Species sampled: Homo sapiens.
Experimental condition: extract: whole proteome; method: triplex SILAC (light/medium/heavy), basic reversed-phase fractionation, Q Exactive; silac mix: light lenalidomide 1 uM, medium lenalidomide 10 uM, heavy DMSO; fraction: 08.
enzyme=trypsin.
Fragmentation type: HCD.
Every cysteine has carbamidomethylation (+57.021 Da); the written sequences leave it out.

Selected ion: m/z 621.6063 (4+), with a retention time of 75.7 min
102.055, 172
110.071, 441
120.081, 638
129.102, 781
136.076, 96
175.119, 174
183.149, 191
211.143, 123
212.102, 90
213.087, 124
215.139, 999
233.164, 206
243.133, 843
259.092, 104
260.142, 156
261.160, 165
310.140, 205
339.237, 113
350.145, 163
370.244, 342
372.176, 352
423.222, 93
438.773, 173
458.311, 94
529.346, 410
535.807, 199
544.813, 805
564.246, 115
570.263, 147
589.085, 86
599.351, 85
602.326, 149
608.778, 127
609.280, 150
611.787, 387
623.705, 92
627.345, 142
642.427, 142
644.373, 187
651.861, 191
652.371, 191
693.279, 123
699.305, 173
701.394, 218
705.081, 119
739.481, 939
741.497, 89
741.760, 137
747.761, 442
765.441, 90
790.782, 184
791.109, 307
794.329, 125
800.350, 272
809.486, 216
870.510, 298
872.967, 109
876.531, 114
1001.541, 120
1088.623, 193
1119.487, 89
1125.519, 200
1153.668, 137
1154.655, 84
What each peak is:
175.119	y1
458.311	y4
529.346	y5
642.427	y6
739.481	y7
370.244	y7++
876.531	y8
438.773	y8++
1088.623	y10
544.813	y10++
602.326	y11++
651.861	y12++
701.394	y13++
765.441	y14++
870.510	y16++
747.761	y20+++
790.782	y21+++
243.133	b2
372.176	b3
872.967	b15++
535.807	y10-H2O++
215.139	a2
183.149	int PL-CO
211.143	int PL
213.087	int DP
259.092	int EE
260.142	int MK
339.237	int KPL
350.145	int PDH
102.055	imm. E
110.071	imm. H
Proposed peptide: LEELMKPLKVVDPDHPLAALVR [0.99]
Modified residues: none | Calculated mass: 2482.3982 Da | Mass error: -0.8 ppm | Bond coverage: 15 of 21 | Source protein: Splicing factor, suppressor of white-apricot homolog (SFSWAP, Q12872) | Residues: 310-331 | Species: Homo sapiens